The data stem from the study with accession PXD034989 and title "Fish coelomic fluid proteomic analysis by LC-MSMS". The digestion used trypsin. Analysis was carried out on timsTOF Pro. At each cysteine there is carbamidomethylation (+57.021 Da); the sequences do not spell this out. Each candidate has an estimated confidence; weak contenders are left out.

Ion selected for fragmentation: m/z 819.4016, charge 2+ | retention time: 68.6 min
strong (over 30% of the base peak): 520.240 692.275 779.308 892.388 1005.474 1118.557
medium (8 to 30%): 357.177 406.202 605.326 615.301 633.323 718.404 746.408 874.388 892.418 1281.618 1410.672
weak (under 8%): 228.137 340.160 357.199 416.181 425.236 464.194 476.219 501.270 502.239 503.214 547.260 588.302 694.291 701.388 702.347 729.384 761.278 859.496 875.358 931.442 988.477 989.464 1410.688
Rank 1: NLEYLLLSNNECR, probability 99%
Monoisotopic mass: 1636.7879 Da
Precursor error: +0.5 ppm
Explained intensity: 81%
Source protein: Insulin like growth factor binding protein acid labile subunit (igfals, A0A8C9WZS8)
Residues: 453-465
Precursor neutral mass: 1636.789 Da
Order not fixed by the main ion series: N1-L2, E11-R13
Peak annotations: 228.137 = b2, 357.177 = b3, 464.194 = y3, 502.239 = b4-18, 503.214 = b4-17, 520.240 = b4, 605.326 = a5, 633.323 = b5, 692.275 = y5, 729.384 = b6-17, 746.408 = b6, 779.308 = y6, 859.496 = b7, 874.388 = y7-18, 875.358 = y7-17, 892.388 = y7, 1005.474 = y8, 1118.557 = y9, 1281.618 = y10, 1410.672 = y11